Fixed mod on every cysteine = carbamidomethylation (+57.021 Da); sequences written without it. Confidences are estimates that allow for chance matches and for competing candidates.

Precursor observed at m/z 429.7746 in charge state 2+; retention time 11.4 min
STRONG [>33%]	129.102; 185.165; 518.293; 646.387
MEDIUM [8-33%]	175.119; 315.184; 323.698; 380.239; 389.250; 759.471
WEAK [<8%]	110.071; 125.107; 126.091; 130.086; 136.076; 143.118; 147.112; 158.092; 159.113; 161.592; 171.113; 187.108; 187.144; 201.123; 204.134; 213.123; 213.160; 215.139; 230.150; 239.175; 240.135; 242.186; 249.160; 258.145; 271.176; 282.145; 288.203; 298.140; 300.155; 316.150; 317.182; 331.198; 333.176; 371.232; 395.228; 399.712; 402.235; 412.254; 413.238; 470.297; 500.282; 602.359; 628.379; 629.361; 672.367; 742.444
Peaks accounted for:
ion	m/z
y1 +R	175.119
y2 +I	288.203
y3 +T	389.250
y4 +E	518.293
y5 +K	646.387
y5++	323.698
y6 +L	759.471
y6++	380.239
b2 +VL	213.160
b4 +KE	470.297
y1-NH3	158.092
y2-NH3	271.176
y4-H2O	500.282
y5-H2O	628.379
y5-NH3	629.361
y5-NH3++	315.184
y6-NH3	742.444
y6-H2O++	371.232
a2	185.165
internal TI-CO	187.144
internal TI	215.139
internal KE-CO	230.150
internal KE-H2O	240.135
internal LK	242.186
internal KE	258.145
Best candidate: VLKETIR
Chance of being right: 95%
Modified residues: none
Molecular formula: C38H71N11O11
Theoretical neutral mass: 857.5335 Da
Bond coverage: 6 of 6
Observed mass: 857.535 Da
Residues whose order the peaks leave open: none

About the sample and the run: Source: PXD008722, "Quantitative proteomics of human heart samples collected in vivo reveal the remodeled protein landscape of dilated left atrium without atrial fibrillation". Organism(s): Homo sapiens. The digesting enzyme was trypsin. Spectra were recorded on Q Exactive using HCD fragmentation.